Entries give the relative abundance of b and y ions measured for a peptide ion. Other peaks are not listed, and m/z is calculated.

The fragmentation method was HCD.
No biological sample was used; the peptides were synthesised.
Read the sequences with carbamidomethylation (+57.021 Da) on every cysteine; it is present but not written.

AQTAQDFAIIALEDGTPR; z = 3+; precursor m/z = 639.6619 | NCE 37
mz: 175.1190, int: 97 = y1
mz: 200.1030, int: 35 = b2
mz: 272.1717, int: 44 = y2
mz: 301.1506, int: 27 = b3
mz: 430.2408, int: 100 = y4
mz: 545.2678, int: 75 = y5
mz: 615.2733, int: 19 = b6
mz: 674.3104, int: 93 = y6
mz: 762.3417, int: 13 = b7
mz: 787.3945, int: 72 = y7
mz: 833.3788, int: 22 = b8
mz: 858.4316, int: 90 = y8
mz: 859.4414, int: 40 = y16^2
mz: 946.4629, int: 15 = b9
mz: 971.5156, int: 34 = y9

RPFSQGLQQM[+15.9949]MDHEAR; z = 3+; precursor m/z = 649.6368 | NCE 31
mz: 175.1190, int: 19 = y1
mz: 246.1561, int: 36 = y2
mz: 254.1611, int: 4 = b2
mz: 256.6324, int: 16 = y4^2
mz: 314.1459, int: 7 = y5^2
mz: 337.1745, int: 17 = b6^2
mz: 375.1987, int: 17 = y3
mz: 379.6661, int: 7 = y6^2
mz: 393.7165, int: 14 = b7^2
mz: 401.2296, int: 10 = b3
mz: 453.1838, int: 11 = y7^2
mz: 457.7458, int: 24 = b8^2
mz: 488.2616, int: 8 = b4
mz: 512.2576, int: 55 = y4
mz: 517.2131, int: 10 = y8^2
mz: 521.7751, int: 23 = b9^2
mz: 595.2928, int: 11 = b10^2
mz: 616.3202, int: 14 = b5
mz: 627.2845, int: 47 = y5
mz: 673.3416, int: 97 = b6
mz: 786.4257, int: 100 = b7
mz: 786.8560, int: 9 = b13^2
mz: 851.3773, int: 14 = b14^2
mz: 895.9011, int: 8 = y15^2
mz: 905.3604, int: 30 = y7
mz: 914.4843, int: 56 = b8
mz: 1033.4189, int: 26 = y8
mz: 1042.5428, int: 16 = b9
mz: 1161.4775, int: 9 = y9

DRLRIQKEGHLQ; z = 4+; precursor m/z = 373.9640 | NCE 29
mz: 147.0764, int: 15 = y1
mz: 260.1605, int: 3 = y2
mz: 271.1639, int: 6 = b4^2
mz: 272.1353, int: 1 = b2
mz: 327.7059, int: 2 = b5^2
mz: 347.2051, int: 4 = b8^3
mz: 366.2122, int: 1 = b9^3
mz: 370.2122, int: 4 = y9^3
mz: 391.7352, int: 9 = b6^2
mz: 407.9069, int: 1 = y10^3
mz: 411.8985, int: 100 = b10^3
mz: 449.5932, int: 41 = b11^3
mz: 454.2408, int: 3 = y4
mz: 455.7827, int: 7 = b7^2
mz: 520.3040, int: 1 = b8^2
mz: 541.3205, int: 1 = b4
mz: 548.8147, int: 2 = b9^2
mz: 583.2834, int: 1 = y5
mz: 617.3442, int: 13 = b10^2
mz: 654.4045, int: 1 = b5
mz: 711.3784, int: 1 = y6

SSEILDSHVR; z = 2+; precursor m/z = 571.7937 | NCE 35
mz: 175.0713, int: 19 = b2
mz: 175.1190, int: 48 = y1
mz: 274.1874, int: 8 = y2
mz: 304.1139, int: 58 = b3
mz: 411.2463, int: 8 = y3
mz: 417.1980, int: 14 = b4
mz: 420.2403, int: 12 = y7^2
mz: 484.7616, int: 6 = y8^2
mz: 498.2783, int: 55 = y4
mz: 613.3052, int: 65 = y5
mz: 726.3893, int: 100 = y6
mz: 732.3410, int: 10 = b7
mz: 839.4734, int: 35 = y7
mz: 968.5160, int: 13 = y8

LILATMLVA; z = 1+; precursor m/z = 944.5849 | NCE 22
mz: 512.3442, int: 34 = b5
mz: 643.3848, int: 100 = b6
mz: 756.4688, int: 70 = b7
mz: 855.5372, int: 85 = b8